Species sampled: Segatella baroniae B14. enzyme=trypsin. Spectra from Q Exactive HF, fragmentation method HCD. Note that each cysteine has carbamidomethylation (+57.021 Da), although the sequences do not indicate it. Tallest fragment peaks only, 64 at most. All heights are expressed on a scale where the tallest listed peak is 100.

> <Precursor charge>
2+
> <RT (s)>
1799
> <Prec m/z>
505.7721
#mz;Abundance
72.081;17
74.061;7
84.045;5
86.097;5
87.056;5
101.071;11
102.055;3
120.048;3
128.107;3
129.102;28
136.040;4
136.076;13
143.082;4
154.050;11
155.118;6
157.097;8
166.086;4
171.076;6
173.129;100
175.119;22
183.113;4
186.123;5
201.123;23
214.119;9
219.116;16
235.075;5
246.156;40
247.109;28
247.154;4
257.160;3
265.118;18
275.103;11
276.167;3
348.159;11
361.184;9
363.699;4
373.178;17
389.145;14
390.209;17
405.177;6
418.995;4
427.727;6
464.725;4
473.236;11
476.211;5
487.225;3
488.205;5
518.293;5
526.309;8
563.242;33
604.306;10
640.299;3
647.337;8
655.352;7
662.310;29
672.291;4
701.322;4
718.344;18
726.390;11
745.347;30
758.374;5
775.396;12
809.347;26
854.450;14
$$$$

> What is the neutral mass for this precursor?
1009.530 Da; that is (m/z − 1.00728) times 2.

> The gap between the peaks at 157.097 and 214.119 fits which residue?
The gap equals 57.022 and corresponds to glycine (G), which has a residue mass of 57.021.

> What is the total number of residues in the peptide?
Number of residues: 10.

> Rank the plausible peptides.
GVGAAETIHR
Chance of being right: 0.99

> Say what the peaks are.
129.102 -> a2, 175.119 -> y1, 72.081 -> V immonium, 390.209 -> y7-H2O++, 854.450 -> y8, 726.390 -> y6, 214.119 -> b3, 157.097 -> b2, 526.309 -> y4, 74.061 -> T immonium, 655.352 -> y5, 427.727 -> y8++, 86.097 -> L/I immonium, 84.045 -> E-H2O immonium, 186.123 -> a3, 363.699 -> y6++, 102.055 -> E immonium
Another precursor seems to contribute: TVM[+15.9949]VSDDAR [z=2] - 201.123 -> b2, 246.156 -> y2, 348.159 -> b3, 361.184 -> y3, 476.211 -> y4, 563.242 -> y5, 662.310 -> y6, 809.347 -> y7